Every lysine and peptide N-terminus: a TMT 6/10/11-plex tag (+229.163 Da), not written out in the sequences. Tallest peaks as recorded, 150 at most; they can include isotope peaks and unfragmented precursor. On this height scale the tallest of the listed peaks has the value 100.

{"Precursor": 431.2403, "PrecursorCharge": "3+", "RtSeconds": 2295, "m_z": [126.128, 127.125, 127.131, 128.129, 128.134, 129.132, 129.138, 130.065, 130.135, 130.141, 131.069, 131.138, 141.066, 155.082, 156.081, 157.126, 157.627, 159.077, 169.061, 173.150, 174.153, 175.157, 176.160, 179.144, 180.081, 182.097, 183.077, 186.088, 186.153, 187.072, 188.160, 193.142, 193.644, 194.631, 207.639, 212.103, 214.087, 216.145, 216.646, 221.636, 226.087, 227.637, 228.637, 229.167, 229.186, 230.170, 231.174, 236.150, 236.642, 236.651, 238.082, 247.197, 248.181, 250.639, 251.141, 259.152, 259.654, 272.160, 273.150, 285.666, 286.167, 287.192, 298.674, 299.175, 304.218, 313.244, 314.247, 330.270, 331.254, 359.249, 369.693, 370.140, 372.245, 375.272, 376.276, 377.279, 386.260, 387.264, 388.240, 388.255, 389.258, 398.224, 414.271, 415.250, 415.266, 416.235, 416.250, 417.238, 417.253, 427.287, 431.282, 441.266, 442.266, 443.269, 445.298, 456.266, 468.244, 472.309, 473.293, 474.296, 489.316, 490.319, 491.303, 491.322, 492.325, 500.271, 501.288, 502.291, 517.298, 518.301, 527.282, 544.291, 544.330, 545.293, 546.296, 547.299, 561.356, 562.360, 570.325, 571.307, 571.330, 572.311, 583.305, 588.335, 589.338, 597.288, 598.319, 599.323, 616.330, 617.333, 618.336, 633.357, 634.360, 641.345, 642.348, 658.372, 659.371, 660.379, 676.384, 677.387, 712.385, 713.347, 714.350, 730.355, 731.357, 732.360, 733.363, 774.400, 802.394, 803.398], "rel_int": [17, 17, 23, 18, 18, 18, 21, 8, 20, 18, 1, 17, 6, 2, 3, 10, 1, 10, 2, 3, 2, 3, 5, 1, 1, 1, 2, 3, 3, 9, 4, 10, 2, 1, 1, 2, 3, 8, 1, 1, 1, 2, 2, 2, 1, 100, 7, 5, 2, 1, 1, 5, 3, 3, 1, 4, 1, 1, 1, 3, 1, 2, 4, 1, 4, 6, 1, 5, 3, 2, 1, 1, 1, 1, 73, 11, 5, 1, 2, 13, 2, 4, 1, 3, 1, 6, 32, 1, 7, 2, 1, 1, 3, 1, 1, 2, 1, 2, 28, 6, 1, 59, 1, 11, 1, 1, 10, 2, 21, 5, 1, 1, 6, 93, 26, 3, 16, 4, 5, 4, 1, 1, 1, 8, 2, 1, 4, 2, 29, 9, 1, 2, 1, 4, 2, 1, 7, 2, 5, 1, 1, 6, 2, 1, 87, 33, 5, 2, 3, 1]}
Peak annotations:
  230.170 intact tag
  545.293 b2
  731.357 b4
  376.276 y1
  490.319 y2
  732.360 b4 M+1
  416.250 b1
  616.330 b3
  473.293 y2-NH3
  546.296 b2 M+1
  127.131 tag reporter
  517.298 a2
  129.138 tag reporter
  130.135 tag reporter
  128.134 tag reporter
  129.132 tag reporter
  130.141 tag reporter
  128.129 tag reporter
  126.128 tag reporter
  127.125 tag reporter
  131.138 tag reporter
  561.356 y3
  388.255 a1
  491.322 y2 M+1
  377.279 y1 M+1
  159.077 int AD-CO
  187.072 int AD
  617.333 b3 M+1
  588.335 a3
  231.174 intact tag M+1
  417.253 b1 M+1
  713.347 b4-H2O
  544.330 y3-NH3
  474.296 y2-NH3 M+1
  518.301 a2 M+1
  676.384 y4
  733.363 b4 M+2
  598.319 b3-H2O
  562.360 y3 M+1
  802.394 b5
  186.088 int AN
  547.299 b2 M+2
  389.258 a1 M+1
  714.350 b4-H2O M+1
  589.338 a3 M+1
  359.249 y1-NH3
  774.400 a5
  599.323 b3-H2O M+1
  472.309 y2-H2O
  677.387 y4 M+1
  803.398 b5 M+1
  618.336 b3 M+2
  492.325 y2 M+2
  527.282 b2-H2O
  658.372 y4-H2O
Top hit: WEADANK 99%
Molecular formula: C52[13C]8H92N12[15N]2O17; Theoretical neutral mass: 1290.6974 Da; Explained intensity: 80%; Cleavages seen: 6 of 6; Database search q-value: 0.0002; Taxon: Drosophila melanogaster

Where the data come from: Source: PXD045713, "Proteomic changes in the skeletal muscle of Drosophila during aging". In terms of species, the sample is from Drosophila melanogaster. Conditions of this sample: run type: fraction series; strain: w1118; material: thorax (skeletal muscle), male; mixed conditions: age 1 week and 8 weeks; fraction: 14. Digestion of the proteins employed trypsin. Instrument and fragmentation method: Orbitrap Fusion, HCD.